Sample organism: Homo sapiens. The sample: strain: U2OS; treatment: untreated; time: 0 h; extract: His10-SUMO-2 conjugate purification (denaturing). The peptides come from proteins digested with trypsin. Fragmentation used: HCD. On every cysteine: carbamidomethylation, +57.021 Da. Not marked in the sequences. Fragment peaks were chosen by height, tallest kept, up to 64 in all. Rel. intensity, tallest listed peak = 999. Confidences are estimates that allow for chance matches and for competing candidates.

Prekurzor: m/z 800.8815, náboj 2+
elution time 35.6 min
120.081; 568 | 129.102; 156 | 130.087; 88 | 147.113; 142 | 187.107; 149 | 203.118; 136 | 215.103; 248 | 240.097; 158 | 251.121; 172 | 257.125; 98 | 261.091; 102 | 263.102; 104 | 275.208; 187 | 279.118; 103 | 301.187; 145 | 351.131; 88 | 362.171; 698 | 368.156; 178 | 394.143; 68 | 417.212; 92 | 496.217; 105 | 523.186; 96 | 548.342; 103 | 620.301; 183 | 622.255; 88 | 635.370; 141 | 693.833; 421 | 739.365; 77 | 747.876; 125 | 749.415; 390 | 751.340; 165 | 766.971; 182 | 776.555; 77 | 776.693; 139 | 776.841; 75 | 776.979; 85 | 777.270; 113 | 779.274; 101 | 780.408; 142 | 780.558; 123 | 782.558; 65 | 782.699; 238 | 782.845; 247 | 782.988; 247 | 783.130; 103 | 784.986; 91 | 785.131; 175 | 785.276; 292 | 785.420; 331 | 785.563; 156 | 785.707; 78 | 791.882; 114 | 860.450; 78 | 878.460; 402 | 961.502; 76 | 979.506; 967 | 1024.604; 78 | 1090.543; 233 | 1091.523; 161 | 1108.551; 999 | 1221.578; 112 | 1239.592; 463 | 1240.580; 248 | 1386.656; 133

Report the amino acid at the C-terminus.
Lysine, i.e. K.

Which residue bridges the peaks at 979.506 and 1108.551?
The residue matching the gap of 129.045 is glutamate (E), residue mass 129.043.

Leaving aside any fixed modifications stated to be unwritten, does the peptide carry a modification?
Nope.

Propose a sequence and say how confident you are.
VDFMETENSSSVKK
Probability: 99%

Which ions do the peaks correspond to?
120.081 -> imm. F, 129.102 -> y1-H2O+, 130.087 -> y1-NH3+, 147.113 -> y1+, 187.107 -> a2+, 215.103 -> b2+, 251.121 -> internal-FM-CO, 261.091 -> internal-ME, 263.102 -> internal-DF, 275.208 -> y2+, 279.118 -> internal-FM, 362.171 -> b3+, 394.143 -> internal-DFM, 523.186 -> internal-DFME, 548.342 -> y5+, 620.301 -> y11++, 622.255 -> b5+, 635.370 -> y6+, 693.833 -> y12++, 749.415 -> y7+, 751.340 -> y13++, 791.882 -> prec-H2O++, 860.450 -> y8-H2O+, 878.460 -> y8+, 961.502 -> y9-H2O+, 979.506 -> y9+, 1090.543 -> y10-H2O+, 1091.523 -> y10-NH3+, 1108.551 -> y10+, 1221.578 -> y11-H2O+, 1239.592 -> y11+, 1386.656 -> y12+

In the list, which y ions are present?
y1, y2, y5, y6, y7, y8, y9, y10, y11, y12 and y13.

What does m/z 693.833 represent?
The signal at m/z 693.833 is annotated y12++: the last 12 residues (FMETENSSSVKK), charge 2+.

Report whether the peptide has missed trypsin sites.
1, namely after K13.